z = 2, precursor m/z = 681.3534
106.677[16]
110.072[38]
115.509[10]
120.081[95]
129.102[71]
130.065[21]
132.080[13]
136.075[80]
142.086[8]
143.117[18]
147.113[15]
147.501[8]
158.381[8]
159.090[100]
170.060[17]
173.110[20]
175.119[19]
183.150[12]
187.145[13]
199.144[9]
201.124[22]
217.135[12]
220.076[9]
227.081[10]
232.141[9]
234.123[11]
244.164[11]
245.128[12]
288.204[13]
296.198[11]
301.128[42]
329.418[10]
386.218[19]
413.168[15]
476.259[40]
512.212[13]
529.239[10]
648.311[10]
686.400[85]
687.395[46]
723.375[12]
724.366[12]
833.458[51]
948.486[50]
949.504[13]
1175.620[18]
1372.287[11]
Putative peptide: WGGIDFPLPFGR
Confidence in the match: firm, 99%
PTMs: none | Monoisotopic mass: 1360.6928 Da | Error: -0.4 ppm | Intensity explained: 47% | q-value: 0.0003 | Protein match: ATP citrate synthase (GSMUA_01560.1, A0A804LB74)
Fragment annotation: 120.081 (imm. F), 159.090 (imm. W), 175.119 (y1+), 217.135 (internal-FP-CO), 232.141 (y2+), 245.128 (internal-FP), 301.128 (b3+), 476.259 (y4+), 529.239 (b5+), 686.400 (y6+), 833.458 (y7+), 948.486 (y8+), 1175.620 (y11+)

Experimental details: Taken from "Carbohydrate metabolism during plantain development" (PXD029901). The specimen is from Musa AAB Group. Sample details: material: fruit pulp; extract: phenol extraction, ammonium acetate precipitation, tryptic digest. enzyme=trypsin. The mass spectrometer used for acquisition was Q Exactive.